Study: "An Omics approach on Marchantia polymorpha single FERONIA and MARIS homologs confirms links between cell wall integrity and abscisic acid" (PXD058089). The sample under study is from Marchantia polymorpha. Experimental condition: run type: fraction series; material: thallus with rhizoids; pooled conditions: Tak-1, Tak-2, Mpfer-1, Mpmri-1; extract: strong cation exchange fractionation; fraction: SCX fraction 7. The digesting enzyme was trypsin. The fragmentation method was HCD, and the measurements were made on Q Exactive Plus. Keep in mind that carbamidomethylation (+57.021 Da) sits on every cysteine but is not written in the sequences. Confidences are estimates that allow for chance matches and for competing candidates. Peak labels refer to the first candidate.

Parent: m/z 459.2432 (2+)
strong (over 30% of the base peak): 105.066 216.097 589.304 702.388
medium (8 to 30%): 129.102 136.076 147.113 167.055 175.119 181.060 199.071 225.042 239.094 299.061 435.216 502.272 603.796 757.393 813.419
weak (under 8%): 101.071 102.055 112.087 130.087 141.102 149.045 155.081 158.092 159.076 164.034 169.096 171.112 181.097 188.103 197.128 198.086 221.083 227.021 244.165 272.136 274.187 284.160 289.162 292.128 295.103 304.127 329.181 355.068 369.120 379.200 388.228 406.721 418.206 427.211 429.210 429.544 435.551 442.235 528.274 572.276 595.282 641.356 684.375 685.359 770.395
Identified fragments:
imm(Q): 101.071
imm(R-NH3): 112.087
y1-NH3: 158.092
y1: 175.119
a2: 188.103
b2-H2O: 198.086
b2-NH3: 199.071
b2: 216.097
y2: 274.187
b3: 329.181
y3: 388.228
y7-H2O++: 406.721
internal ISNN: 429.210
y4: 502.272
y5-NH3: 572.276
y5: 589.304
y6-H2O: 684.375
y6-NH3: 685.359
y6: 702.388
y7-NH3: 813.419
Best match: SQISNNVR (very strong)
Mods: none; Share of listed intensity explained: 52%; Bond coverage: 6 of 7; Protein match: GrpE protein homolog (AXG93_2772s1130, A0A176WGI7); Residues: 169-176; Species: Marchantia polymorpha; Precursor neutral mass: 916.472 Da; Order taken from the database: S1-Q2